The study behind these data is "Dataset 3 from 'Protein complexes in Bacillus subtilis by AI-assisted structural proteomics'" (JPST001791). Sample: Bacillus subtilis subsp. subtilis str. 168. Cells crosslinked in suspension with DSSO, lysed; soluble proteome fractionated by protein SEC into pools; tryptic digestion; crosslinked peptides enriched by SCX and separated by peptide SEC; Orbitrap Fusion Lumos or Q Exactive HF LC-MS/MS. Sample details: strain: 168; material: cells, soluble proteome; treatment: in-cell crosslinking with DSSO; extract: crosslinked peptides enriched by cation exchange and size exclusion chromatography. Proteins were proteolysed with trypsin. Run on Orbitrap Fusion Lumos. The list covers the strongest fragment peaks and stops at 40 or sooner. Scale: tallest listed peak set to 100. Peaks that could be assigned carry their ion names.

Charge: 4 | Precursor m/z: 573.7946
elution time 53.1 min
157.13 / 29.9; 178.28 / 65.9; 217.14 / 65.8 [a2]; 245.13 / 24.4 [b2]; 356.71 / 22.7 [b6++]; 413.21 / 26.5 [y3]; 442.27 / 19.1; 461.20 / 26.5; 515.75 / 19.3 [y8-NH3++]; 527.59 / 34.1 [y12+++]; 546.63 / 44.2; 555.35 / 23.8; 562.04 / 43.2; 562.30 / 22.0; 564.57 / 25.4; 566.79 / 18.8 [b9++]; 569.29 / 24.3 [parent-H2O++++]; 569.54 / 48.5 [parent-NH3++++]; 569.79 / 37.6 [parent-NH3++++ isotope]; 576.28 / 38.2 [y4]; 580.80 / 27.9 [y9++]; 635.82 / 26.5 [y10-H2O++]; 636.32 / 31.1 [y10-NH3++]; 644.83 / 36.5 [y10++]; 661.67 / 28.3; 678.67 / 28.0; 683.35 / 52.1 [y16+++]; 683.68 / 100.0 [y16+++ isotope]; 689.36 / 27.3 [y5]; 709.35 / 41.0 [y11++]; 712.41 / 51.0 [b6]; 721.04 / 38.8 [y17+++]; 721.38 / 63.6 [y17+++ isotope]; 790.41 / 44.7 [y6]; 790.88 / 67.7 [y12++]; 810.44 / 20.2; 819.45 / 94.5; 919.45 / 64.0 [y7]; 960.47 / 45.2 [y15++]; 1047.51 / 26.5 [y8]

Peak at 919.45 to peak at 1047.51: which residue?
The interval measures 128.06 and matches glutamine (Q), residue mass 128.06.

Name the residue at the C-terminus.
Lysine, written K.

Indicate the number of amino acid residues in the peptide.
18 residues.

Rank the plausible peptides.
  MIKPIEYEQLQETLYHEK: 99%

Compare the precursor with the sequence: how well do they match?
Calculated m/z 573.7950 implies an error of -0.6 ppm.

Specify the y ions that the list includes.
y3, y4, y5, y6, y7, y8, y9, y10, y11, y12, y15, y16 and y17.